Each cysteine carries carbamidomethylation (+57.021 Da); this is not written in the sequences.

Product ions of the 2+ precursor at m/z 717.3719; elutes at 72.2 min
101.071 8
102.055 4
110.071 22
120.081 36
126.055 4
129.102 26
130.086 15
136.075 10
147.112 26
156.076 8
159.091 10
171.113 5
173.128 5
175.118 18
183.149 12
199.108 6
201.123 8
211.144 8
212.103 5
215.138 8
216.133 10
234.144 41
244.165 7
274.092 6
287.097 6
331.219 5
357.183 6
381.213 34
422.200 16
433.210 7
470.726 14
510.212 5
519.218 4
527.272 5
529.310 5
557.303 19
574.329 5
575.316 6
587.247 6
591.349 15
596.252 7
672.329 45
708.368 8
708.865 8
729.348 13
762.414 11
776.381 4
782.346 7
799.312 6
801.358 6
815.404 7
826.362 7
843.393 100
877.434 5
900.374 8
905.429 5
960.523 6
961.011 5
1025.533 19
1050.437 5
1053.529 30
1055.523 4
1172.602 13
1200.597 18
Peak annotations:
- 102.055: immonium E
- 120.081: immonium F
- 129.102: y1-H2O
- 130.086: y1-NH3
- 147.112: y1
- 173.128: int. SL-CO
- 183.149: int. PL-CO
- 201.123: int. SL
- 211.144: int. PL
- 212.103: int. NP
- 216.133: y2-H2O
- 234.144: y2
- 287.097: int. N[Deamidated]GN
- 357.183: b3
- 381.213: y3
- 422.200: b8(2+)
- 470.726: b9(2+)
- 527.272: b10(2+)
- 529.310: a5
- 557.303: b5
- 591.349: y5
- 672.329: b6
- 708.368: p-H2O(2+)
- 708.865: p-H2O(2+) isotope
- 729.348: b7
- 762.414: y7
- 815.404: a8
- 826.362: b8-NH3
- 843.393: b8
- 877.434: y8
- 1025.533: a10
- 1053.529: b10
- 1172.602: a11
- 1200.597: b11
Likeliest peptide: RAESLN[Deamidated]GNPLFSK
Reliability: almost certain, 99%
Chemical formula: C62H100N18O21; Calculated monoisotopic mass: 1432.7310 Da; Precursor error: -1.3 ppm; Matched intensity: 74%; From protein: Ferrochelatase, mitochondrial (Fech, P22315); Residues: 366-378; Species: Mus musculus; Neutral mass: 1432.729 Da; Residues the ladder does not order: R1-E3, S4-L5

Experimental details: The sample derives from Mus musculus. Sample details: genotype: wild type. The protease here was trypsin. The instrument in this experiment was Q Exactive Plus; ions were fragmented by HCD.